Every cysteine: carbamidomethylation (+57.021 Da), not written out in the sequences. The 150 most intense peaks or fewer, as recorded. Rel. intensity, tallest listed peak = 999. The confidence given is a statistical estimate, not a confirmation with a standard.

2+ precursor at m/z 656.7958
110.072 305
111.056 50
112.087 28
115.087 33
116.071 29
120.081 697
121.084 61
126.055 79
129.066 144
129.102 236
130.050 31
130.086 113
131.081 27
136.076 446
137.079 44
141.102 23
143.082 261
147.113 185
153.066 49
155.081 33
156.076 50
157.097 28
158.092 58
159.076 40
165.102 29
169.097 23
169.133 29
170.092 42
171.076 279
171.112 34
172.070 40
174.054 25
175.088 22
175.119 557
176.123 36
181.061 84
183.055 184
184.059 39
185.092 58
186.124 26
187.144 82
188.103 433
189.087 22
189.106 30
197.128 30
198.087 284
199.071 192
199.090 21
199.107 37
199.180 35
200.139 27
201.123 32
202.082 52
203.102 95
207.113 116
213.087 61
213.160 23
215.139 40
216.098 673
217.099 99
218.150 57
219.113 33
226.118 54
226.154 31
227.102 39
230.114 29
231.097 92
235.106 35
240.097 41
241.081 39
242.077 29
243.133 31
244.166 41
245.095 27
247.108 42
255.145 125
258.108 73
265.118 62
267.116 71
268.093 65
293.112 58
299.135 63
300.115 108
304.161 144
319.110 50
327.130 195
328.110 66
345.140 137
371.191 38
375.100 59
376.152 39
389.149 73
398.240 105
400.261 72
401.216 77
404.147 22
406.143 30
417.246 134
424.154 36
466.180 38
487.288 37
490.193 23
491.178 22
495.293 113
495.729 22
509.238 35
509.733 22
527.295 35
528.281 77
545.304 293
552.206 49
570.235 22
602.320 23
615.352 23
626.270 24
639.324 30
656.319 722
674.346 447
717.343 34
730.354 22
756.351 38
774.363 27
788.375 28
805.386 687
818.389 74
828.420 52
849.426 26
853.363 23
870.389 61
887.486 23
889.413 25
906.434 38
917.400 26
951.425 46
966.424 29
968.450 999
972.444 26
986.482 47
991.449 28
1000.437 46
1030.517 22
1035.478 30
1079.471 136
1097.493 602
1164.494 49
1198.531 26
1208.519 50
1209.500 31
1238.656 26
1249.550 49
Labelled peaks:
y(1) +R: 175.12
y(2) +E: 304.16
y(3) +I: 417.25
y(4) +Q: 545.30
y(5) +E: 674.35
y(6) +M: 805.39
y(7) +Y: 968.45
y(8) +E: 1097.49
y(9) +T: 1198.53
b(2) +NT: 216.10
b(3) +E: 345.14
y(1)-NH3: 158.09
y(4)-H2O: 527.30
y(4)-NH3: 528.28
y(7)-NH3: 951.43
b(2)-H2O: 198.09
b(2)-NH3: 199.07
b(3)-H2O: 327.13
b(3)-NH3: 328.11
b(4)-H2O: 490.19
b(4)-NH3: 491.18
a(2): 188.10
internal TE-CO: 203.10
internal TE-H2O: 213.09
internal IE-CO: 215.14
internal EQ-CO: 230.11
internal TE: 231.10
internal EQ-H2O: 240.10
internal IE: 243.13
internal EQ: 258.11
internal EY-CO: 265.12
internal EY: 293.11
internal EQI: 371.19
internal MEQ: 389.15
internal EYM-H2O: 406.14
internal EYM: 424.15
R-NH3 immonium: 112.09
Y immonium: 136.08
Y immonium iso1: 137.08
y(1) iso1: 176.12
a(2) iso1: 189.11
b(2)-H2O iso1: 199.09
b(2) iso1: 217.10
Sequence: NTEYMEQIER (confidence 99%)
PTMs: none; Theoretical neutral mass: 1311.5765 Da; Error: +0.4 ppm; Explained intensity: 51%; Bonds covered: 9 of 9; Observed mass: 1311.577 Da; Order taken from the database: none

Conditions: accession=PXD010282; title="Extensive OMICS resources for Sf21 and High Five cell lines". Species listed for the study: Spodoptera frugiperda and Trichoplusia ni. Experimental condition: strain: Sf21; material: cells; extract: tryptic peptides, high pH reversed-phase prefractionated; method: MaxQuant Andromeda peak list, HCD FTMS. Digestion: trypsin. Fragments with a clear isotope pattern were recalculated as singly charged ions.